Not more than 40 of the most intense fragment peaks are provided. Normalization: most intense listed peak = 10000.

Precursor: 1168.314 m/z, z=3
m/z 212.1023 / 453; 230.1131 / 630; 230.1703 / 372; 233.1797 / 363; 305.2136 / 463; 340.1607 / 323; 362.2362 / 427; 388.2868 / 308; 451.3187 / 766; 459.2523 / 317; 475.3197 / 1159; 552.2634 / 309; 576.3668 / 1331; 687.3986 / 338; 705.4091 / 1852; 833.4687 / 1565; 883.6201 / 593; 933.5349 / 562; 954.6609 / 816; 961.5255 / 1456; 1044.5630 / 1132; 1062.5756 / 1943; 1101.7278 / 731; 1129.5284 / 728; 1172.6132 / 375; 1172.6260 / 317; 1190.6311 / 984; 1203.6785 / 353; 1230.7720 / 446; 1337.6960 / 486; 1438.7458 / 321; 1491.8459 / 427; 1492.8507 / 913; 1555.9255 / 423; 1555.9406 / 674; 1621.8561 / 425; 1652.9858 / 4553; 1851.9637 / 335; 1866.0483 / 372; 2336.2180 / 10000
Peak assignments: 451.32 y1 +K(+304.21) | 883.62 y2 +K(+304.21) | 954.66 y3 +A | 1101.73 y4 +F | 1230.77 y5 +E | 1555.94 y8 +PEV | 1652.99 y9 +P | 362.24 b1 +(+304.21)-G | 475.32 b2 +L | 576.37 b3 +T | 705.41 b4 +E | 833.47 b5 +Q | 961.53 b6 +Q | 1062.58 b7 +T | 1190.63 b8 +Q | 1337.70 b9 +F | 1438.75 b10 +T | 687.40 b4-18 | 1044.56 b7-18 | 1172.63 b8-18 | 933.53 a6 | 212.10 int QT-18 | 230.11 int QT | 552.26 int PPEVE | 305.21 tag ion
Best hit: (+304.21)-GLTEQQTQFTSLPDPPEVEFAK(+304.21)K(+304.21) - 99%
Modified residues: a TMTpro tag on the N-terminus, a TMTpro tag on K22 and a TMTpro tag on K23 | Monoisotopic mass: 3501.9177 Da | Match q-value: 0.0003 | Observed mass: 3501.920 Da

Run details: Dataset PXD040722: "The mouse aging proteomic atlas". The specimen is from Mus musculus. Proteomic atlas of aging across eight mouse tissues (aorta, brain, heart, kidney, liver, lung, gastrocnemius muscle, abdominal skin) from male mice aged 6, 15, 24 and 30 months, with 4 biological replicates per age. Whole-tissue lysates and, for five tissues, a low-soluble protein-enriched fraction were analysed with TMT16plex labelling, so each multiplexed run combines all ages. The sample: strain: C57BL/6J; genotype: wild type; mixed in run: ages 6, 15, 24 and 30 months. Enzymatic digestion was performed using trypsin. Instrument of acquisition: Orbitrap Fusion Lumos.